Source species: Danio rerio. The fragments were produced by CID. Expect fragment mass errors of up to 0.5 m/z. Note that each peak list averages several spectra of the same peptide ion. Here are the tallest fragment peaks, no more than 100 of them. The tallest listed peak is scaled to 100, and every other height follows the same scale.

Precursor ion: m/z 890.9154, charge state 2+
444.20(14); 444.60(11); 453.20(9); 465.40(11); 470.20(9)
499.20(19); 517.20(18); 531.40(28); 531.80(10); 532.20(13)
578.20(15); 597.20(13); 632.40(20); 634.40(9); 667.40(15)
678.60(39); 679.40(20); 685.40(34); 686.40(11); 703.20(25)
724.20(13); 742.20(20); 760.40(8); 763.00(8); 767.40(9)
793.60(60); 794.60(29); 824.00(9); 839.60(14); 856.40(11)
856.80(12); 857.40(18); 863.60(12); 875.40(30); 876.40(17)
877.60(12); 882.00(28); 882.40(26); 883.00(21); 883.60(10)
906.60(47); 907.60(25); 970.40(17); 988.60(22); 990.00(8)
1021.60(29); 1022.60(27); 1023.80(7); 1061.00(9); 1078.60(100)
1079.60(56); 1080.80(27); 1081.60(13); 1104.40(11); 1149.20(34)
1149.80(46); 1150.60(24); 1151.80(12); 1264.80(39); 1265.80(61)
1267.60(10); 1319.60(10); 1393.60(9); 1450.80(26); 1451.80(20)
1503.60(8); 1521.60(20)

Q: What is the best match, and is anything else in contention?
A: SGDAGEDAGDLDFSALLK, confident, 99%

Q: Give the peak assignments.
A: 1078.60: y10, 793.60: y7, 1079.60: y10 M+1, 906.60: y8, 1149.80: y11, 678.60: y6, 1264.80: y12, 685.40: b8-H2O, 875.40: b10, 794.60: y7 M+1, 1021.60: y9, 882.00: precursor-H2O++, 531.40: y5, 1450.80: y14, 703.20: b8, 907.60: y8 M+1, 988.60: b11, 632.40: b7, 679.40: y6 M+1, 1451.80: y14 M+1, 1521.60: b16 or y15, 499.20: b6-H2O, 857.40: b10-H2O, 517.20: b6, 876.40: b10 M+1, 970.40: b11-H2O, 444.20: y4, 686.40: b8-H2O M+1, 1319.60: b14-H2O, 1393.60: y13, 1503.60: b16-H2O, 760.40: b9